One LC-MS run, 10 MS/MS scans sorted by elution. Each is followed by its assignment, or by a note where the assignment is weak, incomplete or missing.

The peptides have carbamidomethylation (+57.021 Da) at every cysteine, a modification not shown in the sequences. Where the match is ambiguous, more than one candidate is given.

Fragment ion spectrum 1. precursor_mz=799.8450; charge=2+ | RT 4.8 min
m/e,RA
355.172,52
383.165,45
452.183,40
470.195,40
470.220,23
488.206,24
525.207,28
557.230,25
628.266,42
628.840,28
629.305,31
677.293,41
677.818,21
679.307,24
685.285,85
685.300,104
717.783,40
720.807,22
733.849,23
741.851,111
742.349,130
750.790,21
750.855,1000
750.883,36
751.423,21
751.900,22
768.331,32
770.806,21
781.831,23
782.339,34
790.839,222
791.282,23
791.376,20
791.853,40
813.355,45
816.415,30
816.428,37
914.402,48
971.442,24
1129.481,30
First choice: ASSHSSQTQGGGS(ph)VTK
Confidence: 0.65
Other candidates: ASSHSSQTQGGGSVT(ph)K (confidence 0.25); ASSHSSQT(ph)QGGGSVTK (confidence 0.05)
Same sequence; the site is what is uncertain.
From protein: Prelamin-A/C (LMNA, P02545)
Annotation under the best match: 355.172 is a4, 383.165 is b4, 452.183 is b5-H2O, 470.195 is b5, 557.230 is b6, 628.266 is y6, 677.293 is y13++, 685.285 is b7, 717.783 is b15-H2O++, 720.807 is y14++, 750.855 is prec-H3PO4++, 768.331 is b8-H2O, 790.839 is prec-H2O++, 813.355 is y8, 816.415 is y9-H3PO4, 914.402 is b9, 1129.481 is y11

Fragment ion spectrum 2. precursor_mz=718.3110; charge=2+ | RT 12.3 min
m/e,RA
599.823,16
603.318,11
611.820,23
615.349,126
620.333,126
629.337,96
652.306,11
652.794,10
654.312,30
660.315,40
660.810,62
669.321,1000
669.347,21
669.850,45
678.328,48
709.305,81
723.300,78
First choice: RS(ph)SRSS(ph)PELTR
Confidence: 0.20
Other candidates: RSS(ph)RSS(ph)PELTR (confidence 0.20); RSSRS(ph)S(ph)PELTR (confidence 0.15); something unlisted (confidence 0.45)
Same sequence; the site is what is uncertain.
Annotation under the best match: 615.349 is y5, 669.321 is prec-H3PO4++, 709.305 is prec-H2O++, 723.300 is b6-H3PO4

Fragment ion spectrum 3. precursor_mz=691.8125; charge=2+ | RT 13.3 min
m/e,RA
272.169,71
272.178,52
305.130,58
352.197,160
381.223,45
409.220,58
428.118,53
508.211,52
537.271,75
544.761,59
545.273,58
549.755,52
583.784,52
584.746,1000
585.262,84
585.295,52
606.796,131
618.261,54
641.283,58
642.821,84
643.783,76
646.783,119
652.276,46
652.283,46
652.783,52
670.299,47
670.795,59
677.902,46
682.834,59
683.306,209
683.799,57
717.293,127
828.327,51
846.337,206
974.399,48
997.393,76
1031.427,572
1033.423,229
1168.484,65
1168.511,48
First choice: TLHGQETY(ph)TPR
Confidence: 0.99
Precursor mass error: +5.6 ppm | Backbone bonds with an ion: 7 of 10 | From protein: Protein misato homolog 1 (MSTO1, Q9BUK6)
Annotation: 272.169 is y2, 352.197 is b3, 381.223 is a4, 409.220 is b4, 537.271 is b5, 584.746 is y9++, 641.283 is y10++, 642.821 is prec-H3PO4++, 683.306 is prec-NH3++, 717.293 is y5, 828.327 is y6-H2O, 846.337 is y6, 974.399 is y7, 1031.427 is y8, 1168.484 is y9

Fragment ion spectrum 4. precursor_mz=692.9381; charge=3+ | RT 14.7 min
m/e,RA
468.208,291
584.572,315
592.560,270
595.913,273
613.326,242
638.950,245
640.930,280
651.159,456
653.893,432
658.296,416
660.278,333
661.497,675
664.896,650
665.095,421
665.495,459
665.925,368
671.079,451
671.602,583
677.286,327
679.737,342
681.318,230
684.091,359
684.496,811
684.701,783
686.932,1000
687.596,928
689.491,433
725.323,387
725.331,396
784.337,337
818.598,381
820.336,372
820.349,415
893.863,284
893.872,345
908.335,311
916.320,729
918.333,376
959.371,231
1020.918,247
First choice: CMM(ox)AQY(ph)NRHDSPEDVK
Confidence: 0.30
Other candidates: CM(ox)MAQY(ph)NRHDSPEDVK (confidence 0.20); CMM(ox)AQYNRHDS(ph)PEDVK (confidence 0.10); something unlisted (confidence 0.40)
Same sequence; the site is what is uncertain.
Annotation under the best match: 595.913 is y14+++, 660.278 is prec-H3PO4+++, 671.602 is prec-CH4SO+++, 686.932 is prec-H2O+++, 784.337 is y12++, 916.320 is b14++

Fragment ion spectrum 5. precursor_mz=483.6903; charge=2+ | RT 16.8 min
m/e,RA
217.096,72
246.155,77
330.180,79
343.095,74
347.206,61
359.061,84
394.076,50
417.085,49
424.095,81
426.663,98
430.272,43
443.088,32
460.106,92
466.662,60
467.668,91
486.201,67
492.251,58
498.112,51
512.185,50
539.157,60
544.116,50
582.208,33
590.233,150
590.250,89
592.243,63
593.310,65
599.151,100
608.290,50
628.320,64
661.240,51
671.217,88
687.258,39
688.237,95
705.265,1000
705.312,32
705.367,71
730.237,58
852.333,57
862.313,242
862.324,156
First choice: NFDY(ph)TAR
Confidence: 0.99
Precursor mass error: +1.7 ppm | Backbone bonds with an ion: 5 of 6 | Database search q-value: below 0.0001 | From protein: ATP-dependent RNA helicase DHX29 (DHX29, Q7Z478)
Annotation: 246.155 is y2, 330.180 is y3-NH3, 347.206 is y3, 359.061 is int(DY(ph)), 426.663 is y6++, 590.233 is y4, 687.258 is y5-H2O, 688.237 is y5-NH3, 705.265 is y5, 852.333 is y6

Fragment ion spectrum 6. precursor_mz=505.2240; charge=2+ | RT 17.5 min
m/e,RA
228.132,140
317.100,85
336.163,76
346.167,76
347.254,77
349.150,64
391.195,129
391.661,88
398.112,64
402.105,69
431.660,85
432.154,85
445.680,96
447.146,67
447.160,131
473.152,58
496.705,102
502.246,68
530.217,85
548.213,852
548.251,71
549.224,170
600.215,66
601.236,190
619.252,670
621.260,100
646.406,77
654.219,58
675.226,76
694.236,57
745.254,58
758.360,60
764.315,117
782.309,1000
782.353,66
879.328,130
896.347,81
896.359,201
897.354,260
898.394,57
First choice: LNYATY(ph)GK
Confidence: 0.99
Precursor mass error: +1.7 ppm | Backbone bonds with an ion: 5 of 7 | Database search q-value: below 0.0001 | From protein: tRNA selenocysteine 1-associated protein 1 (TRNAU1AP, Q9NX07)
Annotation: 228.132 is b2, 349.150 is int(NYA), 391.195 is b3, 391.661 is y6++, 402.105 is int(TY(ph)G), 447.160 is y3, 496.705 is prec-NH3++, 548.213 is y4, 601.236 is y5-H2O, 619.252 is y5, 764.315 is y6-H2O, 782.309 is y6, 879.328 is y7-NH3, 896.359 is y7

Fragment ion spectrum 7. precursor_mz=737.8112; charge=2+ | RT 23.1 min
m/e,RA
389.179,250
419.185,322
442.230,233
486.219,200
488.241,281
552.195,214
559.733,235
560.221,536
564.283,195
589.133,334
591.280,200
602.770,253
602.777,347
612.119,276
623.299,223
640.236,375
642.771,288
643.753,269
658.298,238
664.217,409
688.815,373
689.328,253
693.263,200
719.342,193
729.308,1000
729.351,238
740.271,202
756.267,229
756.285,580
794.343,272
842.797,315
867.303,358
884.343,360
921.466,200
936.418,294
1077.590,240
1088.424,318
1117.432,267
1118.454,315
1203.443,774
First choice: TAVDGFQSES(ph)PEK
Confidence: 0.98
Precursor mass error: +3.6 ppm | Backbone bonds with an ion: 4 of 12 | From protein: Chromodomain Y-like protein (CDYL, Q9Y232)
Annotation: 442.230 is y4-H3PO4, 591.280 is b6, 602.777 is y11-H3PO4++, 642.771 is y11-H2O++, 658.298 is y6-H3PO4, 688.815 is prec-H3PO4++, 719.342 is b7, 729.308 is prec-NH3++, 756.285 is y6, 867.303 is y7-NH3, 884.343 is y7, 1088.424 is y9, 1203.443 is y10

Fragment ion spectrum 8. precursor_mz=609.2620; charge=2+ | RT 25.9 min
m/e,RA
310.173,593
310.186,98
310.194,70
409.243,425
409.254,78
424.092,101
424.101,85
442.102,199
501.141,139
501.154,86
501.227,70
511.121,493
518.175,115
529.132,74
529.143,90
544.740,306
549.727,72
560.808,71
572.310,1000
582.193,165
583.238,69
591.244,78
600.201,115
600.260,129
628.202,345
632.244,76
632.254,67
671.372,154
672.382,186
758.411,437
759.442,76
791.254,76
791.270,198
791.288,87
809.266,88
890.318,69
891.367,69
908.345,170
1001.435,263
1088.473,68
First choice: ESY(ph)SVYVYK
Confidence: 0.99
Precursor mass error: +3.4 ppm | Backbone bonds with an ion: 7 of 8 | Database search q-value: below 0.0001
Annotation: 310.173 is y2, 409.243 is y3, 442.102 is b3-H2O, 501.227 is y7++, 529.132 is b4-H2O, 544.740 is y8++, 572.310 is y4, 600.260 is prec-H2O++, 628.202 is b5-H2O, 671.372 is y5, 758.411 is y6, 791.270 is b6-H2O, 809.266 is b6, 890.318 is b7-H2O, 908.345 is b7, 1001.435 is y7, 1088.473 is y8

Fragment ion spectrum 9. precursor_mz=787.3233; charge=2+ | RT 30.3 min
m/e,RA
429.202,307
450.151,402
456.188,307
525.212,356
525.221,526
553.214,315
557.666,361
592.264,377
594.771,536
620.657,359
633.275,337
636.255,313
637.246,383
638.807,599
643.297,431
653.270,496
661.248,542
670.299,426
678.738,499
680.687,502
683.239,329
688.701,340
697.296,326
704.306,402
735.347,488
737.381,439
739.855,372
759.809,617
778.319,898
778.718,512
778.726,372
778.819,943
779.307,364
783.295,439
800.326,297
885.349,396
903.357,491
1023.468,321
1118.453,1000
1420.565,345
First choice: GPDWNTELY(ph)NER
Confidence: 0.90
Precursor mass error: +4.7 ppm | Backbone bonds with an ion: 3 of 11 | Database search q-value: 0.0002 | From protein: Phosphorylase b kinase regulatory subunit alpha, skeletal muscle isoform (PHKA1, P46020)
Annotation: 456.188 is b4, 553.214 is b5-NH3, 653.270 is b6-H2O, 778.319 is prec-H2O++, 778.819 is prec-NH3++, 783.295 is b7-NH3, 800.326 is b7, 885.349 is y6-H2O, 903.357 is y6, 1118.453 is y8

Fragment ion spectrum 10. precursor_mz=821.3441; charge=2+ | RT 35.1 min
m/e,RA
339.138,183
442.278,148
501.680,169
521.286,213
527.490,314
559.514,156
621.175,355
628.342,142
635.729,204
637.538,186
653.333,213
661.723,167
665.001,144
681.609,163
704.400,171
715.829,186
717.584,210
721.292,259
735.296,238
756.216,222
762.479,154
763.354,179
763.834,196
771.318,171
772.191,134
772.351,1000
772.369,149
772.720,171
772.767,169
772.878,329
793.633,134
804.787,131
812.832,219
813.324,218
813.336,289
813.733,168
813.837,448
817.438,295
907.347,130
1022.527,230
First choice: HNSS(ph)DGFFNNGPLR
Confidence: 0.60
Other candidates: HNS(ph)SDGFFNNGPLR (confidence 0.30)
Same sequence; the site is what is uncertain.
From protein: Vasculin-like protein 1 (GPBP1L1, Q9HC44)
Annotation under the best match: 339.138 is b3, 442.278 is y4, 621.175 is b5, 653.333 is y6-NH3, 772.351 is prec-H3PO4++, 812.832 is prec-NH3++, 813.336 is prec-NH3++ iso1, 813.837 is prec-NH3++ iso2, 817.438 is y7

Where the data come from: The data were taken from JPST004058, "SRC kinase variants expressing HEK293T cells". Source species: Homo sapiens. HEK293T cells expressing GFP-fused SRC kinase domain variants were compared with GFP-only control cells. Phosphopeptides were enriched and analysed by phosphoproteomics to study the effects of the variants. Experimental condition: strain: HEK293T; material: cell lysate; extract: TiO2 phosphopeptide enrichment. Digestion was done with trypsin.